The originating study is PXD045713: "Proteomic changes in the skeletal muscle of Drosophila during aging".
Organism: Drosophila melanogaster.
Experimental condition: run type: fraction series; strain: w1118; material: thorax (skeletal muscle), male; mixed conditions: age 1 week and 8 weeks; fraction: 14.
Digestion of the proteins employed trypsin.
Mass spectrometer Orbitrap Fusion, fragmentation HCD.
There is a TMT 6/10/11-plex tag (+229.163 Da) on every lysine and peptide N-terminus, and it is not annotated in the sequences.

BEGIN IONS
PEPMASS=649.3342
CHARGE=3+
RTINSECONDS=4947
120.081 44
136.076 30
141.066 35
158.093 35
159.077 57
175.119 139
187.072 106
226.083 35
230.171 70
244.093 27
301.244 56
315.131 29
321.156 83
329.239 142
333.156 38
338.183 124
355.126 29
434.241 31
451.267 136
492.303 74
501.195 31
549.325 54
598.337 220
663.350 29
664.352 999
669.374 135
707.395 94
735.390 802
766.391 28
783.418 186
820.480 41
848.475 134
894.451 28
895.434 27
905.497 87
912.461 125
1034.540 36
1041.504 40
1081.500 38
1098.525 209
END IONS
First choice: VYGDAIGEENAFLYR
Conf.: 99%
Modifications: only the fixed ones; Chemical formula: C86[13C]4H133N20[15N]O27; Theoretical neutral mass: 1944.9784 Da; Precursor mass error: +1.2 ppm; Bond coverage: 14 of 14; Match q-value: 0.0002; Protein match: Phosphate carrier protein, mitochondrial (Mpcp1, Q7JUS9); Protein's organism: Drosophila melanogaster; Neutral mass: 1944.981 Da
Fragment assignments: y1+ at 175.119 | y2+ at 338.183 | y3+ at 451.267 | y4+ at 598.337 | y5+ at 669.374 | y6+ at 783.418 | y7+ at 912.461 | y8+ at 1041.504 | y9+ at 1098.525 | b1+ at 329.239 | b2+ at 492.303 | b3+ at 549.325 | b4+ at 664.352 | b5+ at 735.390 | b6+ at 848.475 | b7+ at 905.497 | b8+ at 1034.540 | y1-NH3+ at 158.093 | y2-NH3+ at 321.156 | y3-NH3+ at 434.241 | y6-NH3+ at 766.391 | y7-H2O+ at 894.451 | y7-NH3+ at 895.434 | y9-NH3+ at 1081.500 | a1+ at 301.244 | a5+ at 707.395 | a6+ at 820.480 | int. DA-CO at 159.077 | int. DA at 187.072 | int. EN-H2O at 226.083 | int. EN at 244.093 | int. ENA at 315.131 | int. NAF at 333.156 | immonium F at 120.081 | immonium Y at 136.076 | whole tag at 230.171